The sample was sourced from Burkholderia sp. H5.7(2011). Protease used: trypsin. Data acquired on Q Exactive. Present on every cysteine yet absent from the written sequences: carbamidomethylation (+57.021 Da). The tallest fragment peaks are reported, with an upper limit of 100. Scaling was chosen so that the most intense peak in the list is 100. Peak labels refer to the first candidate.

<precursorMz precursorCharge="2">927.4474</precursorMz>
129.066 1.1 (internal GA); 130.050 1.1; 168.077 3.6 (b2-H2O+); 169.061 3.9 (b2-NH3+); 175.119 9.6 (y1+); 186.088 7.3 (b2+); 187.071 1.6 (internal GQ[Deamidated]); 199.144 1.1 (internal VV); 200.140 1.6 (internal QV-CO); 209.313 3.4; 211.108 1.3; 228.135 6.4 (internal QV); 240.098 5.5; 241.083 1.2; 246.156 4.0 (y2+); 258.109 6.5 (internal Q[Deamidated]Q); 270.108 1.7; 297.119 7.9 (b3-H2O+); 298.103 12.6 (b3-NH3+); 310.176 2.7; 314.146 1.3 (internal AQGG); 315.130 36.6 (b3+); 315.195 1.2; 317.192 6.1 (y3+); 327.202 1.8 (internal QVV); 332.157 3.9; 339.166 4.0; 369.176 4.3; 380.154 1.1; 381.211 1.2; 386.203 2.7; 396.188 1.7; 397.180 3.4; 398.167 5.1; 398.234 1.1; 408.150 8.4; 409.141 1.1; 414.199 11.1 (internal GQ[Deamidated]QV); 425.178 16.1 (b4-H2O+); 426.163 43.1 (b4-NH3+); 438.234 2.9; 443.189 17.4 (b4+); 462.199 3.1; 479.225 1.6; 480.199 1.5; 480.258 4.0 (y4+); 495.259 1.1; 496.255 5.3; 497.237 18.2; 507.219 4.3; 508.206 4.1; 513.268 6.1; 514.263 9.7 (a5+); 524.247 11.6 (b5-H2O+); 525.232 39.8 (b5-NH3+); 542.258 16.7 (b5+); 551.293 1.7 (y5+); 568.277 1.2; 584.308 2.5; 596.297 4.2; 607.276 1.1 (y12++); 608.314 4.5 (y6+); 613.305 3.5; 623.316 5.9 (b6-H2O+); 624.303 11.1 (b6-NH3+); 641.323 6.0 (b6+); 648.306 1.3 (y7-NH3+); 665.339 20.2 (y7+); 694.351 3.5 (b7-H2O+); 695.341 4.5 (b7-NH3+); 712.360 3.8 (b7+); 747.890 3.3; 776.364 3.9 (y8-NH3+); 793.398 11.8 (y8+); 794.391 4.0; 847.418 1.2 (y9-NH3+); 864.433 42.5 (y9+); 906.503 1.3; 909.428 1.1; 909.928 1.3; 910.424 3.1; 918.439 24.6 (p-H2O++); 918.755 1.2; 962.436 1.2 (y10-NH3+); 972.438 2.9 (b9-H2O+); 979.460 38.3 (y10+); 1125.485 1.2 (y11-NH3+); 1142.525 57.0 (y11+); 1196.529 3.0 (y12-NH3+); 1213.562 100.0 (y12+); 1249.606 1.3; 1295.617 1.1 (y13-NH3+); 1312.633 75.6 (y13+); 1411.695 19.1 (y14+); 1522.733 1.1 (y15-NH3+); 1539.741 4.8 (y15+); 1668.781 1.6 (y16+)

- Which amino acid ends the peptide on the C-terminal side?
  Residue: arginine (R).

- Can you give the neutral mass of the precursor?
  Neutral mass = 2 × (m/z − 1.00728) = 1852.880 Da.

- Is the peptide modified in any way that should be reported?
  Yes, the following: deamidation on Q3.

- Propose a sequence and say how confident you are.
    QGQ[Deamidated]QVVAYDAQGGAYAAR (0.98)

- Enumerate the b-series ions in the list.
  b2, b3, b4, b5, b6 and b7.

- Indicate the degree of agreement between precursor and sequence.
  We calculate m/z 927.4425, so the error is +5.3 ppm.

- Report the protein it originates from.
  Sulfurtransferase (CO711_32015, A0ABN5D325, Burkholderia cepacia), residues 92 to 109; number of other genes with the same peptide: 7.